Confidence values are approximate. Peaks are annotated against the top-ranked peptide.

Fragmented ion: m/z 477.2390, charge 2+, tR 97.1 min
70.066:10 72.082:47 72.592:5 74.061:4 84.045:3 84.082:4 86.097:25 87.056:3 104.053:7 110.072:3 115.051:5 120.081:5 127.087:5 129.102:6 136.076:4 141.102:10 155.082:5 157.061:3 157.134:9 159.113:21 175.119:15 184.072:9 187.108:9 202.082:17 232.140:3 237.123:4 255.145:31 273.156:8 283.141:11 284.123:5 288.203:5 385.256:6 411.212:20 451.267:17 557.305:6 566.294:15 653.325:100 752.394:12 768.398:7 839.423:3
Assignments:
m/z 653.325: y5+
m/z 72.082: immonium V
m/z 86.097: immonium L/I
m/z 159.113: internal-SV-CO
m/z 411.212: y7-H2O++
m/z 451.267: y3+
m/z 202.082: b3+
m/z 175.119: y1+
m/z 566.294: y4+
m/z 752.394: y6+
m/z 283.141: b4-H2O+
m/z 187.108: internal-SV
m/z 184.072: b3-H2O+
m/z 288.203: y2+
m/z 115.051: b2+
m/z 136.076: immonium Y
m/z 839.423: y7+
m/z 87.056: a2+
Call: GGSVSDYIR (confident, 99%)
Molecular formula: C40H64N12O15
Bond coverage: 7 of 8
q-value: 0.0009
Measured neutral mass: 952.463 Da
Termini: one end was not made by the enzyme
Residues whose order the peaks leave open: none

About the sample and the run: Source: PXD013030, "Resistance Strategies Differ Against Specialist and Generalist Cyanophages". Proteins were proteolysed with trypsin. Acquisition details: instrument Q Exactive, fragmentation HCD.